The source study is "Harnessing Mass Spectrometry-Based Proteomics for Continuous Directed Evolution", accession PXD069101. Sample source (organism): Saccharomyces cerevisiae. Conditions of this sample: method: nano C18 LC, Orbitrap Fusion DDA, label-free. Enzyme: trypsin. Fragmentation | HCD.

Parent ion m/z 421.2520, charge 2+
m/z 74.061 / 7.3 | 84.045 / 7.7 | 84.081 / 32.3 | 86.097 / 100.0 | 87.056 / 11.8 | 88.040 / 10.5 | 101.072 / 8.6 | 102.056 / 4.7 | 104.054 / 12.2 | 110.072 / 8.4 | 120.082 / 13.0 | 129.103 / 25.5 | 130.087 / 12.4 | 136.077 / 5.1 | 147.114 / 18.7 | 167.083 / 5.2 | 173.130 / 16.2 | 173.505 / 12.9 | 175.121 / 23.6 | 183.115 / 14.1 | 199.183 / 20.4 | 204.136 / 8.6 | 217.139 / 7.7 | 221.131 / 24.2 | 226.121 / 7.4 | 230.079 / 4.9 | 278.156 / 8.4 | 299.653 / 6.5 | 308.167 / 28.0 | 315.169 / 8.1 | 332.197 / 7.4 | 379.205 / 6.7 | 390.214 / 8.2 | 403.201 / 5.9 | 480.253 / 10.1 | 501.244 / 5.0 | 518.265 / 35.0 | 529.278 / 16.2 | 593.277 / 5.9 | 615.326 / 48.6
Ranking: {"ILPQQSR": "90%"}
Elemental formula: C36H64N12O11
Precursor mass error: +9.1 ppm
Protein match: 26S proteasome regulatory subunit RPN2 (RPN2, P32565)
Position in protein: 874-880
Measured neutral mass: 840.489 Da
Order taken from the database: P3-Q4, Q5-S6
Peak identities:
84.045,imm. Q-NH3
86.097,imm. L/I
101.072,imm. Q
175.121,y1
199.183,a2
226.121,internal PQ
299.653,y5-NH3^2+
308.167,y5^2+
390.214,y3
501.244,y4-NH3
615.326,y5